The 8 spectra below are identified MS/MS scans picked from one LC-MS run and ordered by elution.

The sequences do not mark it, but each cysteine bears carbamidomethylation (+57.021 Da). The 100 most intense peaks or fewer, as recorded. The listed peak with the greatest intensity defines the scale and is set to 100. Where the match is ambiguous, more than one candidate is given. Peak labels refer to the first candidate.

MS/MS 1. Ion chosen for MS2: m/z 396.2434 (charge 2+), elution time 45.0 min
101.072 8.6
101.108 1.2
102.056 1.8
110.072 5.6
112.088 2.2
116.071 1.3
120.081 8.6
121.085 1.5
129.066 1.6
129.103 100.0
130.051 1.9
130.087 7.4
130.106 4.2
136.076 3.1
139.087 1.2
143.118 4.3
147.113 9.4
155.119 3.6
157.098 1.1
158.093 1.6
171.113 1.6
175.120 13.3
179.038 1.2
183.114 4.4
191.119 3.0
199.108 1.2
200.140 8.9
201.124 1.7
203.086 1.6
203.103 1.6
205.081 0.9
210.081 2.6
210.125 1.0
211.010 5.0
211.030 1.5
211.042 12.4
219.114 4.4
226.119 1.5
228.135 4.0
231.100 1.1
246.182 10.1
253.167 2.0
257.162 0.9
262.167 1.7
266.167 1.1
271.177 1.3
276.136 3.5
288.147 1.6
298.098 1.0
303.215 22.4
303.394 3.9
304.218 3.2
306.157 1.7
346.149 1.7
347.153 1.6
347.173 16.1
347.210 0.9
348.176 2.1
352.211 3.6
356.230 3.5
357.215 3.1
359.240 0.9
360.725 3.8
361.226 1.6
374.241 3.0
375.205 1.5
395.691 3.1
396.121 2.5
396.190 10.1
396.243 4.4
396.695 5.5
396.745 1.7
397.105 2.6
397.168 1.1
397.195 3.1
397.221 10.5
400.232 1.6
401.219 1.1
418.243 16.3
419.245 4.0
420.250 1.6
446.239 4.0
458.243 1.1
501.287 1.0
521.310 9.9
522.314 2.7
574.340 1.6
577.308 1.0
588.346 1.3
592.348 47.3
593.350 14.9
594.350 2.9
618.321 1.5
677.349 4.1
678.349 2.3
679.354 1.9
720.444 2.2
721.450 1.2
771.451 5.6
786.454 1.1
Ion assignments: y1 +K 147.113 | y2 +V 246.182 | y3 +Q 374.241 | y4 +F 521.310 | y5 +A 592.348 | y6 +K 720.444 | y6++ 360.725 | b2 +AK 200.140 | b3 +A 271.177 | b4 +F 418.243 | y1-H2O 129.103 | y1-NH3 130.087 | y3-H2O 356.230 | y3-NH3 357.215 | y6-NH3++ 352.211 | b2-NH3 183.114 | b3-H2O 253.167 | b4-H2O 400.232 | b4-NH3 401.219 | parent++ 396.243 | AFQ internal 347.173 | KAF internal 347.210 | FQV internal 375.205 | AFQV internal 446.239 | imm Q 101.072 | imm K 101.108 | imm F 120.081 | imm F iso1 121.085 | y1-H2O iso1 130.106 | AFQ internal iso1 348.176 | y6++ iso1 361.226 | parent++ iso1 396.745 | b4 iso1 419.245 | b4 iso2 420.250 | y4 iso1 522.314 | y5 iso1 593.350 | y5 iso2 594.350 | y6 iso1 721.450
Putative IDs: {"AKAFQVK": "99%"}
Modifications: none
Mass error: +2.7 ppm
Share of listed intensity explained: 62%
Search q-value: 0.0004

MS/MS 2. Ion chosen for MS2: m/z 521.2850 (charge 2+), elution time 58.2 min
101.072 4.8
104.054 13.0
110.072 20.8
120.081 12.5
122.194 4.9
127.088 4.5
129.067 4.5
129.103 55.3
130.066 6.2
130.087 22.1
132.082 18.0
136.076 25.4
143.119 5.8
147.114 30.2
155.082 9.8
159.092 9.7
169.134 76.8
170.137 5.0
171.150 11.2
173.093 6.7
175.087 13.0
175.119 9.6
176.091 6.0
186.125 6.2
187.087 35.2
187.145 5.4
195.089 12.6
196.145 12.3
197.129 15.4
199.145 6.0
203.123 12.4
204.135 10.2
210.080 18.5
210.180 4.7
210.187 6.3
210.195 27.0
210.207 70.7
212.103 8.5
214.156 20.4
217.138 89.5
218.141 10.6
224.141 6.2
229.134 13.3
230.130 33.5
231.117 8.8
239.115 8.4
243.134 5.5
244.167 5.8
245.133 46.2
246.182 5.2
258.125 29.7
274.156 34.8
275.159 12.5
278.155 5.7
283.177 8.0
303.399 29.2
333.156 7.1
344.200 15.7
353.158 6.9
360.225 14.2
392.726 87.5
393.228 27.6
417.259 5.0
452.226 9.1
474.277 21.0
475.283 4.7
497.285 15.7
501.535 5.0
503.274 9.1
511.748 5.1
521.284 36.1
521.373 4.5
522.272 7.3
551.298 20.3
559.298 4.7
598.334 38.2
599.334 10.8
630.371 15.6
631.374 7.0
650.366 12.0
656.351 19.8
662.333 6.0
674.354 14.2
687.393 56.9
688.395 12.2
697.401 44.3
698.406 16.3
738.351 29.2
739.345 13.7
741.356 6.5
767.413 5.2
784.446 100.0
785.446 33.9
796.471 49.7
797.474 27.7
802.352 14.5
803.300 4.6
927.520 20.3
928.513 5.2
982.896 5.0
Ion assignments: y1 +K 147.114 | y3 +NR 417.259 | y4 +G 474.277 | y6 +GV 630.371 | y7 +G 687.393 | y7++ 344.200 | y8 +P 784.446 | y8++ 392.726 | b2 +AW 258.125 | y1-H2O 129.103 | y1-NH3 130.087 | y8-NH3 767.413 | a2 230.130 | parent++ 521.284 | PGG internal 212.103 | imm W 159.092 | y8++ iso1 393.228 | y4 iso1 475.283 | y6 iso1 631.374 | y7 iso1 688.395 | y8 iso1 785.446
Putative IDs: {"AWPGGVGNRK": "99%"}
Modifications: none
Mass error: +3.7 ppm
Share of listed intensity explained: 33%
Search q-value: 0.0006
Protein match: Branched-chain-amino-acid aminotransferase (Bcat, Q9VYD5)

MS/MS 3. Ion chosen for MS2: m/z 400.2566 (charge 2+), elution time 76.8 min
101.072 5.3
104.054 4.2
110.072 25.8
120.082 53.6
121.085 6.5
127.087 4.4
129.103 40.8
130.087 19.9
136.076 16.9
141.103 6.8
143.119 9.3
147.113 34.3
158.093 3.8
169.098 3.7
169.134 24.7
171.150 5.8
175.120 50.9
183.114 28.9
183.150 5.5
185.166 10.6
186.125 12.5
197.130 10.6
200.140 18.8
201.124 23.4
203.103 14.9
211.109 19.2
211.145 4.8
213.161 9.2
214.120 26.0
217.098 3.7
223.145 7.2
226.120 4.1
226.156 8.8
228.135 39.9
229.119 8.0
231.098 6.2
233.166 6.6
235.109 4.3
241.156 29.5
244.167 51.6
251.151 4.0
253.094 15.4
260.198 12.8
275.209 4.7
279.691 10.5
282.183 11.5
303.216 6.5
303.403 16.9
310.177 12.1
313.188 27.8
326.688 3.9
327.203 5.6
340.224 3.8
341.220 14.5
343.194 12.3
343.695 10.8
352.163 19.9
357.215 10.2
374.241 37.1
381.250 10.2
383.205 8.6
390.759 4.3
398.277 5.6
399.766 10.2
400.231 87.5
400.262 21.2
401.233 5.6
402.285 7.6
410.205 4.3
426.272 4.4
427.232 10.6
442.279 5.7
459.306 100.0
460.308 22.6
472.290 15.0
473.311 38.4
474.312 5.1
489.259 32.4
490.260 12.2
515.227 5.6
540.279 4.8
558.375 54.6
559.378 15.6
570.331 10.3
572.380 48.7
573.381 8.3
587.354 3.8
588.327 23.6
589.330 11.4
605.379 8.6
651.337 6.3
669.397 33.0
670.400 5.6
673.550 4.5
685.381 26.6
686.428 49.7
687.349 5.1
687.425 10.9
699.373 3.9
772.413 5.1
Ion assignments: y1 +K 147.113 | y2 +I 260.198 | y3 +N 374.241 | y4 +V 473.311 | y5 +V 572.380 | y6 +N 686.428 | b2 +LN 228.135 | b3 +V 327.203 | b4 +V 426.272 | y1-H2O 129.103 | y1-NH3 130.087 | y3-NH3 357.215 | y6-NH3 669.397 | b2-NH3 211.109 | b3-NH3 310.177 | a2 200.140 | a4 398.277 | NVV internal 313.188 | NVVN internal 427.232 | y4 iso1 474.312 | y5 iso1 573.381 | y6-NH3 iso1 670.400
Putative IDs: {"LNVVNIK": "99%"}
Modifications: none
Mass error: +2.9 ppm
Share of listed intensity explained: 29%
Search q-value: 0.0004
Protein match: Transmembrane GTPase Marf (Marf, Q7YU24)

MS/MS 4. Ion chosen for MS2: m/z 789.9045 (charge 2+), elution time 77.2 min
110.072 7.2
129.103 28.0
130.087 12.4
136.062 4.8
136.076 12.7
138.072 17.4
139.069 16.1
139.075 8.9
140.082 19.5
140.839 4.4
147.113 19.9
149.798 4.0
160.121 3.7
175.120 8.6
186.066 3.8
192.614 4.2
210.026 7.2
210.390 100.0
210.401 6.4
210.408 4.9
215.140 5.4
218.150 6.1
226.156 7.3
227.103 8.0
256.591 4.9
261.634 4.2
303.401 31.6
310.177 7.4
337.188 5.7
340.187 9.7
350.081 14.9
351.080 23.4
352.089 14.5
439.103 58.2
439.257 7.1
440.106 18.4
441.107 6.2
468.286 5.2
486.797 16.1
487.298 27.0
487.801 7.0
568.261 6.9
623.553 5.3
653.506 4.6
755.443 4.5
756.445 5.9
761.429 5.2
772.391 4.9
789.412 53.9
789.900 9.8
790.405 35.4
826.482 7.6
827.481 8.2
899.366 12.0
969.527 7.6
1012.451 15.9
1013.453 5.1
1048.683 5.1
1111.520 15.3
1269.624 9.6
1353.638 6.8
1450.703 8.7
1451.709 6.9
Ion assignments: y1 +K 147.113 | y2 +Y 310.177 | y4 +EE 568.261 | y7 +SED 899.366 | y8 +I 1012.451 | y9 +V 1111.520 | y11 +EI 1353.638 | y12 +P 1450.703 | b2 +KP 226.156 | b4 +EI 468.286 | b11 1269.624 | y1-H2O 129.103 | y1-NH3 130.087 | b3-H2O 337.188 | parent++ 789.900 | PEI internal 340.187 | PEIV internal 439.257 | imm Y 136.076 | y8 iso1 1013.453 | y12 iso1 1451.709
Putative IDs: {"KPEIVISEDEEYK": "99%"}
Modifications: none
Mass error: +7.6 ppm
Share of listed intensity explained: 26%
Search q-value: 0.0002
Protein match: Acetyl-CoA acetyltransferase 1, isoform A (Acat1, Q9W3N9)

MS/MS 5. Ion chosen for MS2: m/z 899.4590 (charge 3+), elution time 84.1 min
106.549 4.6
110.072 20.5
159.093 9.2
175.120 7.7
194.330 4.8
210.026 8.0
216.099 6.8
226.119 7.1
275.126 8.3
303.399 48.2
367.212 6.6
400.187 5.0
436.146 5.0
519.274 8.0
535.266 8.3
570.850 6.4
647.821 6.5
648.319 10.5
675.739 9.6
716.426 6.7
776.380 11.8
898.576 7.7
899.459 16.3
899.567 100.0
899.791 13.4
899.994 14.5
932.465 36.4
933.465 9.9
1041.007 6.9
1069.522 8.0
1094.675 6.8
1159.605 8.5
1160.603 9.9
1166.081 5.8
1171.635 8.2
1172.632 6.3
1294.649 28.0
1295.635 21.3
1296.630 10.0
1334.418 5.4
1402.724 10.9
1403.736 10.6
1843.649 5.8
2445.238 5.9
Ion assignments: y1 +R 175.120 | y4 +ICA 519.274 | y5 +E 648.319 | y7 +GA 776.380 | y9 +GV 932.465 | y10 +H 1069.522 | y10++ 535.266 | y12 +PQ 1294.649 | y12++ 647.821 | b3 +KTH 367.212 | b6 +HLV 716.426 | b10 1159.605 | b12 +GW 1402.724 | parent+++ 899.459 | PQ internal 226.119 | HH internal 275.126 | VENG internal 400.187 | imm H 110.072 | imm W 159.093 | parent+++ iso1 899.791 | y9 iso1 933.465 | b10 iso1 1160.603 | b12 iso1 1403.736
Putative IDs: {"KTHHLVTVENGWPQHGVGAEICAR": "90%"}
Modifications: only the fixed ones
Mass error: +5.6 ppm
Share of listed intensity explained: 47%
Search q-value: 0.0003
Protein match: Pyruvate dehydrogenase E1 component subunit beta, mitochondrial (Pdhb, Q7K5K3)

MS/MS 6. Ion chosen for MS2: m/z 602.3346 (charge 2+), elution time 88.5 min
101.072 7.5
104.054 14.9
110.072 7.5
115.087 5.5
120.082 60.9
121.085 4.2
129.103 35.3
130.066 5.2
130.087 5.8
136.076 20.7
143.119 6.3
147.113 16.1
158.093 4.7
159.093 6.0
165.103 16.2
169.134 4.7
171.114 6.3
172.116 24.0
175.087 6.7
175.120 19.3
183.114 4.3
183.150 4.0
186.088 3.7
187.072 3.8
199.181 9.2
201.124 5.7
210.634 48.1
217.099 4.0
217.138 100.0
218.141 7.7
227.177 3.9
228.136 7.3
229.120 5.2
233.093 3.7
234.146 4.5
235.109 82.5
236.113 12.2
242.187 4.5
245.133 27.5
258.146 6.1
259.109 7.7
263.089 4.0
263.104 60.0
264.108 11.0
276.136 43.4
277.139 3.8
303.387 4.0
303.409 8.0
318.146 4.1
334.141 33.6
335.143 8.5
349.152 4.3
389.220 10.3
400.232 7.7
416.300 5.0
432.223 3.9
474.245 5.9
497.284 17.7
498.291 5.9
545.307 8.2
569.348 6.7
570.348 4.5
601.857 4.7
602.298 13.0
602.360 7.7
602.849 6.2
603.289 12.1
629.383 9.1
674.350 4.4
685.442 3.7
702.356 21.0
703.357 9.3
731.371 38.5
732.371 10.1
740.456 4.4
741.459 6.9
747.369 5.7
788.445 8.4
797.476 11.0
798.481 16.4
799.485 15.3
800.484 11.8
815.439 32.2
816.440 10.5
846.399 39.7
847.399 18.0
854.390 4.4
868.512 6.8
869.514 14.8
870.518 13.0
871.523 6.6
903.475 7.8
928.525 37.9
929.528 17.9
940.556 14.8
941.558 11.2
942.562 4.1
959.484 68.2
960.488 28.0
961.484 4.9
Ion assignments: y1 +R 175.120 | y4 +NQG 474.245 | y6 +VE 702.356 | y7 +I 815.439 | y8 +I 928.525 | b2 +FQ 276.136 | b3 +I 389.220 | y1-NH3 158.093 | b2-NH3 259.109 | imm Q 101.072 | imm F 120.082 | imm F iso1 121.085 | b2 iso1 277.139 | y6 iso1 703.357 | y7 iso1 816.440 | y8 iso1 929.528
Putative IDs: {"FQIIVENQGR": "90%"}
Modifications: none
Mass error: +11.5 ppm
Share of listed intensity explained: 20%
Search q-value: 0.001
Protein match: Beta-galactosidase (Ect3, Q9VGE7)
Apparently also in the isolation window: MILDGEIQER, 2+, precursor 602.31. Ions: b2 245.133 | y3 432.223 | y4 545.307 | y5 674.350 | y6 731.371 | y7 846.399 | y8 959.484

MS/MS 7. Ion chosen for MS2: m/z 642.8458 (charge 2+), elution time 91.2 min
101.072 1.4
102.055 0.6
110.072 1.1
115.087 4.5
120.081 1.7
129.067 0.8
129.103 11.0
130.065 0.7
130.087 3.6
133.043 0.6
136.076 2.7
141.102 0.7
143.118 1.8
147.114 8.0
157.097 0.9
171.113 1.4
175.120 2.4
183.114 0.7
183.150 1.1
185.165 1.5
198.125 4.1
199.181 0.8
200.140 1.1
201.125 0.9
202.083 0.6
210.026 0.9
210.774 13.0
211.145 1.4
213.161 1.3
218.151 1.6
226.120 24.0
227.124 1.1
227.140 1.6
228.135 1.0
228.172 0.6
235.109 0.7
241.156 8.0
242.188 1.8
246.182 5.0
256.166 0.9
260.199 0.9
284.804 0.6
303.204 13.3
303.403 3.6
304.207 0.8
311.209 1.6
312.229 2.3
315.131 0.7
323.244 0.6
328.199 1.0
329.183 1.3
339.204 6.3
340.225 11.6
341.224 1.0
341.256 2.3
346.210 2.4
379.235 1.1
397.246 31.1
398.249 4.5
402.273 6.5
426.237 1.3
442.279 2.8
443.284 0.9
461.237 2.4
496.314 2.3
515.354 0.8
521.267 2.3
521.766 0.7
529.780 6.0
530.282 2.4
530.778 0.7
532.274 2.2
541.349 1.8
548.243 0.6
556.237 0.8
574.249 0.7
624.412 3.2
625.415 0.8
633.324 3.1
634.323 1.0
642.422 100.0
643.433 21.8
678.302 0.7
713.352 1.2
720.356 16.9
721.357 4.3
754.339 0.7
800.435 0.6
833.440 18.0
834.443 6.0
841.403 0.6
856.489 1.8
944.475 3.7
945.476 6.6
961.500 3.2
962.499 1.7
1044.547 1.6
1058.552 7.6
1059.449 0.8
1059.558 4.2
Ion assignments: y1 +K 147.114 | y2 +A 218.151 | y3 +Q 346.210 | y4 +D 461.237 | y5 +A 532.274 | y6 +T 633.324 | y7 +S 720.356 | y8 +I 833.440 | y9 +Q 961.500 | y10 +P 1058.552 | y10++ 529.780 | b2 +[Acetyl]-AL 227.140 | y1-H2O 129.103 | y1-NH3 130.087 | y2-H2O 200.140 | y2-NH3 201.125 | y3-H2O 328.199 | y3-NH3 329.183 | y9-NH3 944.475 | y10-NH3++ 521.267 | ADQ internal 315.131 | LPQ internal 339.204 | PQIS internal 426.237 | imm Q 101.072 | y10-NH3++ iso1 521.766 | y10++ iso1 530.282 | y6 iso1 634.323 | y7 iso1 721.357 | y8 iso1 834.443 | y9 iso1 962.499 | y10 iso1 1059.558
Putative IDs: {"[Acetyl]-ALPQISTADQAK": "99%"}
Modifications: acetylation on the N-terminus
Mass error: +3.8 ppm
Share of listed intensity explained: 28%
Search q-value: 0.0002
Protein match: Mitochondrial import inner membrane translocase subunit Tim10 (Tim10, Q9W2D6)

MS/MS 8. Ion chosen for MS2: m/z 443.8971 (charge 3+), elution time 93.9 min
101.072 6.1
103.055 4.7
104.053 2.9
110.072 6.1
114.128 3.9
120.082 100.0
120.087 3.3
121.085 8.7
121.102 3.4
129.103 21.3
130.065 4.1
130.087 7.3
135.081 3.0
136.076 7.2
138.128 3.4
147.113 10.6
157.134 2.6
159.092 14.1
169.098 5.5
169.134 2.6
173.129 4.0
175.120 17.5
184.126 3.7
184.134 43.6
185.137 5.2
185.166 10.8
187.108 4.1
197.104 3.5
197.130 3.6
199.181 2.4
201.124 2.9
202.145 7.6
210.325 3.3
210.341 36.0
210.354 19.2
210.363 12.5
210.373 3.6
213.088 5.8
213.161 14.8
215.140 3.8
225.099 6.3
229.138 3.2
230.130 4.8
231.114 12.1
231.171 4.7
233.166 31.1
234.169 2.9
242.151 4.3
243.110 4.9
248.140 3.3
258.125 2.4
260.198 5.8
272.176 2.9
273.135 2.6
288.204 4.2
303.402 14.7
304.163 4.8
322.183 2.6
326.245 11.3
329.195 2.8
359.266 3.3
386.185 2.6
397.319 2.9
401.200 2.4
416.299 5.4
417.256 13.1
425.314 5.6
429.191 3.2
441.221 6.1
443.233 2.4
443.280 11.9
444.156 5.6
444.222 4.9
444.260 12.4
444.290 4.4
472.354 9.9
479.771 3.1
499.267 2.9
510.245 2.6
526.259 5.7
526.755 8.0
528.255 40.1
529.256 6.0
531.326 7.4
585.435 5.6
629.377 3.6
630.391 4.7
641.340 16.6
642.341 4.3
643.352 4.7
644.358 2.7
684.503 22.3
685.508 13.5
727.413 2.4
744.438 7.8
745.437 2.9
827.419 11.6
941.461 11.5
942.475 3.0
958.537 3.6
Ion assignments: y1 +R 175.120 | y2 +E 304.163 | y3 +H 441.221 | y4 +S 528.255 | y5 +I 641.340 | y6 +W 827.419 | y7 +N 941.461 | y4-H2O 510.245 | y8-H2O++ 526.259 | y8-NH3++ 526.755 | a2 233.166 | QNW internal 429.191 | imm Q 101.072 | imm H 110.072 | imm F 120.082 | imm W 159.092 | imm F iso1 121.085 | a2 iso1 234.169 | y4 iso1 529.256 | y5 iso1 642.341
Putative IDs: {"FLQNWISHER": "99%"}
Modifications: none
Mass error: +5.2 ppm
Share of listed intensity explained: 36%
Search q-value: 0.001
Protein match: Transcription termination factor, mitochondrial (mTTF, Q9V3F3)
Apparently also in the isolation window: QFPDVNVDKLR, 3+, precursor 444.24. Ions: y2 288.204 | y3 416.299 | y4 531.326 | y5 630.391 | y6 744.438 | y8 958.537

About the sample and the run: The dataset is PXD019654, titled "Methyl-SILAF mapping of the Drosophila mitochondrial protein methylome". Species sampled: Drosophila melanogaster. Protein cleavage by trypsin. Fragmentation used: HCD.